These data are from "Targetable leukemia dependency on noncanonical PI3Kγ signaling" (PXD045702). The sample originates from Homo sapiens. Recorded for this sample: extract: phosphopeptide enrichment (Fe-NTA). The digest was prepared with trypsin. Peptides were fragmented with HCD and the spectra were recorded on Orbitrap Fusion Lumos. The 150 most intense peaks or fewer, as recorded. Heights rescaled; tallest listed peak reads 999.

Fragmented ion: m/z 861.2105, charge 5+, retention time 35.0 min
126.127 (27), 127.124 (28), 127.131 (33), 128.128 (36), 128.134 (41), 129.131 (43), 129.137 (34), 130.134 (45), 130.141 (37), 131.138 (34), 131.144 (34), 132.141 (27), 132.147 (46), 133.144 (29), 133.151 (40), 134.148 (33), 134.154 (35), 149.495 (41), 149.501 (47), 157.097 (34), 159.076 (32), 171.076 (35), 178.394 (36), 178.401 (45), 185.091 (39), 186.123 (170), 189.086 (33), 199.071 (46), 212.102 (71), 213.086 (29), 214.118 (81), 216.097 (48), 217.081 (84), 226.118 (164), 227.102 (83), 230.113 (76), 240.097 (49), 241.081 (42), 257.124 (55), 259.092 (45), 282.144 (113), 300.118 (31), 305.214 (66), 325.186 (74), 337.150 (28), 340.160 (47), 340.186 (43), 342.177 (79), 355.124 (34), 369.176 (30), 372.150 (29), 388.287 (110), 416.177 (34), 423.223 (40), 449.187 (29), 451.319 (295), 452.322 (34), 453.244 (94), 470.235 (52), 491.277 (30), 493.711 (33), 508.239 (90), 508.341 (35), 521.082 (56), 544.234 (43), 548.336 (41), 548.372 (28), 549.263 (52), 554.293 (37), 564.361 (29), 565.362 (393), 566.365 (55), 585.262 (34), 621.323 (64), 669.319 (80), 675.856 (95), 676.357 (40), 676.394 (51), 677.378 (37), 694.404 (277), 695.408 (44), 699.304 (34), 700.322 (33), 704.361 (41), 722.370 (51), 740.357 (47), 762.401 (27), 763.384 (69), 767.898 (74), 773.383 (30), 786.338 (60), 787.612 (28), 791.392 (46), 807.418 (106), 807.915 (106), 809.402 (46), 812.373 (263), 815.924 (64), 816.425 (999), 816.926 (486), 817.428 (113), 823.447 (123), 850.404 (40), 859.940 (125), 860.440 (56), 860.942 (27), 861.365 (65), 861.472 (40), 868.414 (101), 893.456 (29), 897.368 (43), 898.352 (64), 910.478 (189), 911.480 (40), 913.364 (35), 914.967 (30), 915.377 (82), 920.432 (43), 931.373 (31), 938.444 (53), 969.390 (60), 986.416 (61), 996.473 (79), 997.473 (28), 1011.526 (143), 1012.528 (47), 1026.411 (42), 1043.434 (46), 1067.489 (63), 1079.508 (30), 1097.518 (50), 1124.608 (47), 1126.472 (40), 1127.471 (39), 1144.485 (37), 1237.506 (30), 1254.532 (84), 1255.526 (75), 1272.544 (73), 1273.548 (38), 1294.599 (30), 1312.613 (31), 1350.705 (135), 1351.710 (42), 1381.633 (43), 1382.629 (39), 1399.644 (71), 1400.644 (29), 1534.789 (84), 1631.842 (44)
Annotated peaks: reporter ion at 126.13 | reporter ion at 127.12 | reporter ion at 127.13 | reporter ion at 128.13 | reporter ion at 128.13 | reporter ion at 129.13 | reporter ion at 129.14 | reporter ion at 130.13 | reporter ion at 130.14 | reporter ion at 131.14 | reporter ion at 131.14 | reporter ion at 132.14 | reporter ion at 132.15 | reporter ion at 133.14 | reporter ion at 133.15 | reporter ion at 134.15 | reporter ion at 134.15 | internal SP-CO at 157.10 | internal GT at 159.08 | internal TS-H2O at 171.08 | internal SP at 185.09 | a2 at 186.12 | internal TS at 189.09 | internal SE-H2O at 199.07 | internal TQ-H2O at 212.10 | b2 at 214.12 | internal SQ at 216.10 | internal SE at 217.08 | internal QP at 226.12 | internal PE at 227.10 | internal TQ at 230.11 | internal EE-H2O at 241.08 | internal QQ at 257.12 | internal EE at 259.09 | internal SPP at 282.14 | cleaved tag at 305.21 | internal PQV at 325.19 | internal PEL at 340.19 | b3 at 342.18 | internal SPPS at 369.18 | internal QQD at 372.15 | internal QTDA at 416.18 | y1 at 451.32 | y1 iso1 at 452.32 | internal QPQV at 453.24 | b4 at 470.24 | internal PPSPE at 508.24 | y2-NH3 at 548.34 | y7-NH3++ at 554.29 | y2 at 565.36 | y2 iso1 at 566.37 | b5 at 585.26 | internal PPSPEL at 621.32 | internal PQVQTD at 669.32 | y9++ at 675.86 | y9++ iso1 at 676.36 | y3-H2O at 676.39 | y3-NH3 at 677.38 | y3 at 694.40 | y3 iso1 at 695.41 | b6 at 699.30 | y11++ at 767.90 | b7 at 786.34 | y12-H2O++ at 807.42 | y12-H2O++ iso1 at 807.92 | y12++ at 816.43 | y12++ iso1 at 816.93 | y12++ iso2 at 817.43 | y4 at 823.45 | y5-NH3 at 893.46 | b8-H2O at 897.37 | b8-NH3 at 898.35 | y5 at 910.48 | y5 iso1 at 911.48 | y14-H2O++ at 914.97 | b8 at 915.38 | b9-NH3 at 969.39 | b9 at 986.42 | y6 at 1011.53 | y6 iso1 at 1012.53 | b10-NH3 at 1026.41 | b10 at 1043.43 | y7 at 1124.61 | b11-H2O at 1126.47 | b11-H2O iso1 at 1127.47 | b11 at 1144.49 | b12-H2O at 1254.53 | b12-H2O iso1 at 1255.53 | b12 at 1272.54 | b12 iso1 at 1273.55 | y9 at 1350.71 | y9 iso1 at 1351.71 | y11 at 1534.79 | y12 at 1631.84
Candidate: NVQQDNSEAGTQPQVQTDAQQTSQSPPSPELTSEENK(+304.21)
Conf.: confident, 99%
Runners-up: none
Formula: C169[13C]7H282N50[15N]2O73 | Calculated monoisotopic mass: 4301.0128 Da | Share of listed intensity explained: 74% | Bonds covered: 21 of 36 | Protein match: Heat shock protein 105 kDa (HSPH1, Q92598) | Residues: 530-566 | Taxon: Homo sapiens